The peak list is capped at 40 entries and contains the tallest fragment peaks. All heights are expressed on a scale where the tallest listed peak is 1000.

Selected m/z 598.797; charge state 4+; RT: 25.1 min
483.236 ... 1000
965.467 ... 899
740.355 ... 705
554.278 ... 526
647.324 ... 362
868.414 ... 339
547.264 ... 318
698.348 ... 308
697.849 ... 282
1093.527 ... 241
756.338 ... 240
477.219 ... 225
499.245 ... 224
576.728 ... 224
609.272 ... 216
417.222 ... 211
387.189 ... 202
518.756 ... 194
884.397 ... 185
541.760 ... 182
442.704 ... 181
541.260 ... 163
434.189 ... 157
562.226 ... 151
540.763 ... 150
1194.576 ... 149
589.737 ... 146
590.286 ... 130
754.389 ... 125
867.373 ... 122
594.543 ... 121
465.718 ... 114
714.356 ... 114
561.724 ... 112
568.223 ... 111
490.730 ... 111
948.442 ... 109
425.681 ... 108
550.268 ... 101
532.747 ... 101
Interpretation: NDKHNFQLTVTGAPQWHNQR selected as M+1 (0.90)
Modifications: none
Calculated mass: 2390.1628 Da
Explained intensity: 82%
Bonds covered: 13 of 19
Stretches of unproven order: N1-N5, N18-R20
Peak assignments:
y3 417.22
y4 554.28
y5 740.36
y6 868.41
y7 965.47
y7²⁺ 483.24
y8²⁺ 518.76
y9 1093.53
y9²⁺ 547.26
y10 1194.58
y11²⁺ 647.32
y12²⁺ 697.85
y13²⁺ 754.39
b5 609.27
b6 756.34
b7 884.40
b7²⁺ 442.70
b8²⁺ 499.25
y7-NH3 948.44
b4-H2O 477.22
b7-NH3 867.37
b7-NH3²⁺ 434.19
b8-NH3²⁺ 490.73
b9-H2O²⁺ 540.76
b9-NH3²⁺ 541.26
b9-NH3²⁺ isotope 541.76
y12²⁺ isotope 698.35

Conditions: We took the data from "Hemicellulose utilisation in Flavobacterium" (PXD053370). organism=Flavobacterium sp. F52. The proteins were cleaved with trypsin. The mass spectrometer was Orbitrap Fusion.